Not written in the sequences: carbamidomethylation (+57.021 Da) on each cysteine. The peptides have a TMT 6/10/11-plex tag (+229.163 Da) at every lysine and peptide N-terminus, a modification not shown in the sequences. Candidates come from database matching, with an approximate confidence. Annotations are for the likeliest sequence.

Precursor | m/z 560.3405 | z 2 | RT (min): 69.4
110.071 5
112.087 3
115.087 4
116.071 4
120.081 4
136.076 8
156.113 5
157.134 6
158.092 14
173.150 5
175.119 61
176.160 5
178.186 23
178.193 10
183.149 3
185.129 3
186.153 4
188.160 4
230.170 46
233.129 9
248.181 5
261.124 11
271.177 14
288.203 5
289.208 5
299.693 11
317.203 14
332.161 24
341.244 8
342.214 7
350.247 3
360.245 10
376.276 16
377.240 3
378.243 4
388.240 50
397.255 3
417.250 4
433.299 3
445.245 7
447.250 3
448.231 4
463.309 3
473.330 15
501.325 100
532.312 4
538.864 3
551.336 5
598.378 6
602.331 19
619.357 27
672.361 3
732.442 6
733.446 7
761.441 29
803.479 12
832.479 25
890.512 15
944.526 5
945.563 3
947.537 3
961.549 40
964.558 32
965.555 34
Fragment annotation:
- 501.325: b3
- 175.119: y1
- 388.240: b2
- 230.170: cleaved tag
- 761.441: b5
- 619.357: y5
- 832.479: b6
- 332.161: int. PYA
- 602.331: y5-NH3
- 473.330: a3
- 158.092: y1-NH3
- 317.203: b1
- 271.177: y2-NH3
- 803.479: y7
- 261.124: int. PY
- 360.245: a2
- 233.129: int. PY-CO
- 136.076: immonium Y
- 342.214: y3-NH3
- 733.446: a5
- 445.245: int. AIPY
- 598.378: b4
- 732.442: y6
- 157.134: int. AI-CO
- 551.336: precursor-H2O(2+)
- 289.208: a1
- 288.203: y2
- 185.129: int. AI
- 112.087: immonium R-NH3
- 945.563: b7
Best candidate: SAIPYALR (confidence 99%)
PTMs: only the fixed ones
Elemental formula: C49[13C]4H87N12[15N]O13
Mass error: +1.2 ppm
Share of listed intensity explained: 66%
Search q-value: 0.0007
From protein: Fibrinogen gamma chain (FGG, P02679)
Position in protein: 266-273
Observed mass: 1118.666 Da
Specificity: one end was not made by the enzyme
Order taken from the database: none

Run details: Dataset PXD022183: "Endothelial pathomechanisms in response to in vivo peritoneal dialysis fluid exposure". The origin of the sample is Homo sapiens. Proteins were digested with trypsin. Instrument: Q Exactive, HCD.